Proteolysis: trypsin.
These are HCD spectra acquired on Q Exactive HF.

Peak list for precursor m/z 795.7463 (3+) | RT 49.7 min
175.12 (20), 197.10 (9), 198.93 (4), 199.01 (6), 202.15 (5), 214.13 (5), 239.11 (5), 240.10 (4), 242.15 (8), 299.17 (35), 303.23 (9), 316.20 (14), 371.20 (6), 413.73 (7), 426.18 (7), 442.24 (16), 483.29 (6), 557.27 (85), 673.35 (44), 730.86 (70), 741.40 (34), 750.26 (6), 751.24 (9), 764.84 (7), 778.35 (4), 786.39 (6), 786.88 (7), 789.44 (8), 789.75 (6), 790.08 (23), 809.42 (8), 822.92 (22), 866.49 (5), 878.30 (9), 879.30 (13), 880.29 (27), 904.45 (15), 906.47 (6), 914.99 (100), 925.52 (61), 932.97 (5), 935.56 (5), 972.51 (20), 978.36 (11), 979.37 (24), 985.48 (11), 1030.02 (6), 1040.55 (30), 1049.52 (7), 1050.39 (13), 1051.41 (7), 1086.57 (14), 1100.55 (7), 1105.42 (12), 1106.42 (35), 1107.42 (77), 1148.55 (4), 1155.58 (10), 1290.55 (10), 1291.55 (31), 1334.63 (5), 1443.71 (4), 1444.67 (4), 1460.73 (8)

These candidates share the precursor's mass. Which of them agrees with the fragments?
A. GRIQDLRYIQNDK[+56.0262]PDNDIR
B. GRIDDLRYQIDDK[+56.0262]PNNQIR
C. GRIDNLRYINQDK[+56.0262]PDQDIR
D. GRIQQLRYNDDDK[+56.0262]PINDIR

The answer is B.

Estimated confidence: very likely
Interpreted peaks: y1 175.12, b2-NH3 197.10, b2 214.13, QI internal 242.15, y6(2+) 371.20, b7(2+) 413.73, b4 442.24, b5 557.27, b11(2+) 673.35, b12(2+) 730.86, y6 741.40, precursor-H2O(3+) 789.75, precursor-NH3(3+) 790.08, b7-NH3 809.42, b13(2+) 822.92, y14(2+) 914.99, y7 925.52, y15(2+) 972.51, b16(2+) 985.48, y16(2+) 1030.02, y8 1040.55, b17(2+) 1049.52, b9-NH3 1100.55, y9 1155.58, b12 1460.73